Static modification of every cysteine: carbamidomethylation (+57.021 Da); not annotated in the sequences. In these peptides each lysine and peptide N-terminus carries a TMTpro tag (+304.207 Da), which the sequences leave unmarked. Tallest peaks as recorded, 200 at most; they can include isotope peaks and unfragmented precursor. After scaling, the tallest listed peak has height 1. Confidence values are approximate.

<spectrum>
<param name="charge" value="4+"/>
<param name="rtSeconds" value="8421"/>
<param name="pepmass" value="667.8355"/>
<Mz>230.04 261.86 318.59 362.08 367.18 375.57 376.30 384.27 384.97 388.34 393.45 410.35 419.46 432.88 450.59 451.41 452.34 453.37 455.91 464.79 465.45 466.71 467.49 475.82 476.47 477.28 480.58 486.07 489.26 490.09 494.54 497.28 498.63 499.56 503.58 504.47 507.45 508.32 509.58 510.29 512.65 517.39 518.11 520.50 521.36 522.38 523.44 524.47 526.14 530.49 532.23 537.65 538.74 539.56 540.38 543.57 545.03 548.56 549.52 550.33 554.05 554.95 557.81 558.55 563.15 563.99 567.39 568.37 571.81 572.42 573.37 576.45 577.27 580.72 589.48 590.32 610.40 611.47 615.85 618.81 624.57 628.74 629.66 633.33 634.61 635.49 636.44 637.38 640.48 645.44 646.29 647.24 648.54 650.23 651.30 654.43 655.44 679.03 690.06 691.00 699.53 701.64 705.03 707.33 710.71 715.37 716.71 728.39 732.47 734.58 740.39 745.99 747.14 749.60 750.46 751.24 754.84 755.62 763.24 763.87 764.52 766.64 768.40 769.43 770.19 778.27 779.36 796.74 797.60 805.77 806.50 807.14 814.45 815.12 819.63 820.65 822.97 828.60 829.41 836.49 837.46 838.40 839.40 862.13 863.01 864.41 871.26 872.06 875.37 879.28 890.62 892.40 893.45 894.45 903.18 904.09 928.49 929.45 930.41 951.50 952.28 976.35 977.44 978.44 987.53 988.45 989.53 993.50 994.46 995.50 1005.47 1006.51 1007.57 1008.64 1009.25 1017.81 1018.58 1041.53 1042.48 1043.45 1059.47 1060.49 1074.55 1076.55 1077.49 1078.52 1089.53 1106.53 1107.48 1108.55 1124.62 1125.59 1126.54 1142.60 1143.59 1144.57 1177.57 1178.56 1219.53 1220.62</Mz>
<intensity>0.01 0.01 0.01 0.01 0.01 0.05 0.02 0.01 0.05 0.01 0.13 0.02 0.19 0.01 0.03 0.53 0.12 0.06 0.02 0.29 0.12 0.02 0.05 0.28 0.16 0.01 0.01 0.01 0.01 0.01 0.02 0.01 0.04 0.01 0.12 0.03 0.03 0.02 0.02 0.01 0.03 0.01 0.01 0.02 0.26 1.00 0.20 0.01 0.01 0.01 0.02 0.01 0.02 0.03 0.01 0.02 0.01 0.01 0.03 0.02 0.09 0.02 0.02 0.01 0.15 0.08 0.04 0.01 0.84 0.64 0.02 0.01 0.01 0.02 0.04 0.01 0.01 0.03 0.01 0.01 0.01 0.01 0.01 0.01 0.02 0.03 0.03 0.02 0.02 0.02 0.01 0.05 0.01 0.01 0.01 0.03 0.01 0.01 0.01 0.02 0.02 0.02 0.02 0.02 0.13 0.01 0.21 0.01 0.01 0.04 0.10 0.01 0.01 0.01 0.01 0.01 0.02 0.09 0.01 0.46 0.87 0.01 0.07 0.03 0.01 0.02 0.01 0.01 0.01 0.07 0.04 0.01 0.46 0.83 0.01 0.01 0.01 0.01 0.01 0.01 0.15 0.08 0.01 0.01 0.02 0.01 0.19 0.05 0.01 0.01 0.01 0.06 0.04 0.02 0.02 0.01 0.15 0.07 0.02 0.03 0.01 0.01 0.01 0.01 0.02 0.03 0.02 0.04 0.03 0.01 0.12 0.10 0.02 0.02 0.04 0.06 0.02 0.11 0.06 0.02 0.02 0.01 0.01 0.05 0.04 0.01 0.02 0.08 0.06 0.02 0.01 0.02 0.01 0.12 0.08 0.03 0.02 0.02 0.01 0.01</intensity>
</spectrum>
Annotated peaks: 451.41 y1; 522.38 y2; 635.49 y3; 814.45 y12++; 871.26 y13++; 567.39 b2; 654.43 b3; 768.40 b4; 928.49 b5; 464.79 b5++; 1041.53 b6; 521.36 b6++; 837.46 b12++; 740.39 a4; 571.81 y7++ or b7++; 763.87 b11++ or y11++; 1142.60 b7 or y7; 523.44 y2 13C; 568.37 b2 13C; 655.44 b3 13C; 769.43 b4 13C; 929.45 b5 13C; 1042.48 b6 13C
Rank 1: FDSNCITPGTEFMDNLAK (prob. 0.99)
PTMs: only the fixed ones; Formula: C104[13C]14H184N24[15N]4O37S2; Precursor mass error: -1.5 ppm; Bond coverage: 9 of 17; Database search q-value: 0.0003; Species: Homo sapiens; Neutral mass: 2667.313 Da

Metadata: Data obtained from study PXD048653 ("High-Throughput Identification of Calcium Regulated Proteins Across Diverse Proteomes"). Sample organism: Homo sapiens. The sample: strain: HEK293T; material: cell lysate, soluble fraction after heating; treatment: thermal gradient 42-62 °C (PISA); fraction: 3. Protease used: trypsin. Instrument = Orbitrap Eclipse; fragmentation = CID. Fragment masses are of low resolution, good to about 0.5 m/z.